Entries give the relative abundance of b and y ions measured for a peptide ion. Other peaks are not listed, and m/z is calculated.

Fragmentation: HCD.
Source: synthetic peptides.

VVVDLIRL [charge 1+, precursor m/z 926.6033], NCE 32
199.144	14	b2
288.203	7	y2
298.213	2	b3
401.287	17	y3
413.239	26	b4
514.371	100	y4
526.324	27	b5
629.398	5	y5
639.408	8	b6
728.466	3	y6
795.509	21	b7

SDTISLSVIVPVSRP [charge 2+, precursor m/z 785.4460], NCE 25
116.071	7	y1
304.114	23	b3
417.198	9	b4
504.230	18	b5
555.325	96	y5
617.314	11	b6
654.393	49	y6
704.346	14	b7
767.477	100	y7
866.546	85	y8
953.578	100	y9
1015.567	12	b10
1066.662	21	y10
1153.694	36	y11

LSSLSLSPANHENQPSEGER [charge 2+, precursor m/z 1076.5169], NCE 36
175.119	29	y1
201.123	42	b2
288.155	44	b3
304.162	3	y2
361.183	42	y3
401.239	8	b4
488.271	11	b5
490.226	11	y4
577.258	9	y5
591.760	6	y10++
648.782	7	y11++
674.310	100	y6
732.827	33	y13++
776.343	11	y14++
802.369	15	y7
876.401	4	y16++
916.412	49	y8
1045.454	37	y9
1182.513	31	y10
1296.556	16	y11
1367.594	13	y12
1464.646	77	y13
1551.678	31	y14
1664.762	9	y15
1751.794	8	y16

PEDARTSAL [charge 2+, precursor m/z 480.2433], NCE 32
132.102	12	y1
203.139	4	y2
227.103	17	b2
285.138	1	b5++
335.661	2	b6++
342.130	6	b3
379.177	11	b7++
413.167	1	b4
414.696	9	b8++
547.320	4	y5
569.268	2	b5
618.357	52	y6
733.384	87	y7
757.348	7	b7
828.385	12	b8
862.427	100	y8

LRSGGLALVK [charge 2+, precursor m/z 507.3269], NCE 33
147.113	42	y1
246.181	28	y2
270.192	2	b2
292.679	1	b6++
328.198	6	b7++
359.265	4	y3
384.740	3	b8++
430.302	2	y4
471.267	1	b5
584.352	11	b6
655.389	77	b7
744.461	5	y8
768.473	100	b8
867.541	32	b9

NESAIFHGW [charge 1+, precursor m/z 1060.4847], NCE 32
244.093	19	b2
262.119	5	y2
331.125	7	b3
399.178	100	y3
402.162	32	b4
515.246	30	b5
546.246	45	y4
659.330	14	y5
662.314	12	b6
730.367	6	y6
799.373	30	b7
817.399	9	y7
856.395	18	b8

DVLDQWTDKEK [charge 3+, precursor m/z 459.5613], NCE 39
147.113	65	y1
215.103	59	b2
260.142	4	y4++
276.155	51	y2
310.666	4	y5++
404.250	86	y3
519.277	54	y4
525.249	12	y8++
620.325	100	y5
806.404	71	y6
934.463	10	y7
1049.490	24	y8

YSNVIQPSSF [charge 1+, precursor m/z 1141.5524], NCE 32
166.086	8	y1
251.103	7	b2
253.118	16	y2
340.150	10	y3
365.146	100	b3
437.203	77	y4
464.214	97	b4
565.262	17	y5
577.298	31	b5
705.357	14	b6

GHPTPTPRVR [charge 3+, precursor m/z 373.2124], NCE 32
175.119	18	y1
195.088	100	b2
264.174	4	y4++
274.187	3	y2
363.224	54	y6++
413.748	20	y7++
462.275	49	y8++
527.341	10	y4
628.389	4	y5
725.442	36	y6
826.489	6	y7

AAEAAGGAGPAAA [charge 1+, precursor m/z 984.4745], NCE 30
272.124	35	b3
329.182	99	y4
343.161	59	b4
386.203	96	y5
414.198	29	b5
514.262	19	y7
528.241	100	b7
571.283	60	y8
599.278	77	b8
656.300	57	b9
753.353	32	b10
824.390	41	b11
895.427	19	b12

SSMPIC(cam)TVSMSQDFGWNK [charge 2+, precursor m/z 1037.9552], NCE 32
147.113	13	y1
175.071	7	b2
261.156	46	y2
306.112	12	b3
403.165	25	b4
447.235	13	y3
504.257	45	y4
651.325	51	y5
766.352	22	y6
876.395	7	b8
885.403	19	y15++
894.410	19	y7
981.442	48	y8
1112.483	30	y9
1181.500	6	b11
1199.515	100	y10
1298.583	31	y11
1399.631	36	y12
1559.662	39	y13
1672.746	6	y14
1769.799	15	y15